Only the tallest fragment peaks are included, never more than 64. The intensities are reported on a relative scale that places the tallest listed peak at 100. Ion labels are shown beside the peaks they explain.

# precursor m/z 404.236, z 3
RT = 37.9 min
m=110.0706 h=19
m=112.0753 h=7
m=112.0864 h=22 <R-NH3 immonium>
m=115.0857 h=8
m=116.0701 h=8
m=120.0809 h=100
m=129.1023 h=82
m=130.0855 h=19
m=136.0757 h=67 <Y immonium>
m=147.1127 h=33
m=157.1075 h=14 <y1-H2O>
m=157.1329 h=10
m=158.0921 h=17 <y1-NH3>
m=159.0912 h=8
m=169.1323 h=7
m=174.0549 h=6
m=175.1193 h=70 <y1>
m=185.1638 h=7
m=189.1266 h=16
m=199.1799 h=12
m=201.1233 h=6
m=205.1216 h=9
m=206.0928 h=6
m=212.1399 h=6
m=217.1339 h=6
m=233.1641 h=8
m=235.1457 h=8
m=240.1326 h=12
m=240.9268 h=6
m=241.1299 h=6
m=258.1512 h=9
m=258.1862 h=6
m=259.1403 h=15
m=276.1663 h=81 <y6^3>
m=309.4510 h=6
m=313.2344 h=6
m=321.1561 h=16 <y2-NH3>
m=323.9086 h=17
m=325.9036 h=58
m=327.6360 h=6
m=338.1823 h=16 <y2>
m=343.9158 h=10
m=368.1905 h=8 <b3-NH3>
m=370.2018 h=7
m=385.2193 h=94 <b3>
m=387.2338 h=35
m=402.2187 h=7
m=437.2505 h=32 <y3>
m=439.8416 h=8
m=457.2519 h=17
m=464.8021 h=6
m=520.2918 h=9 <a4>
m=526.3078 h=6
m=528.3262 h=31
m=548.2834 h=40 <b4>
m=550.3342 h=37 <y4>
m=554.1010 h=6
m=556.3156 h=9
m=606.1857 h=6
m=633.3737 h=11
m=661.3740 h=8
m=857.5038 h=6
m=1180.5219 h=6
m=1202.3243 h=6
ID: RIDYILVYR
Conf.: 99%
Alternative assignments: n/a
PTMs: none
Elemental formula: C57H91N15O14
Matched intensity: 42%
Cleavages seen: 6 of 8
Measured neutral mass: 1209.686 Da

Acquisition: Recorded for this sample: run type: standard. These are HCD spectra. The sample consists of synthetic peptides.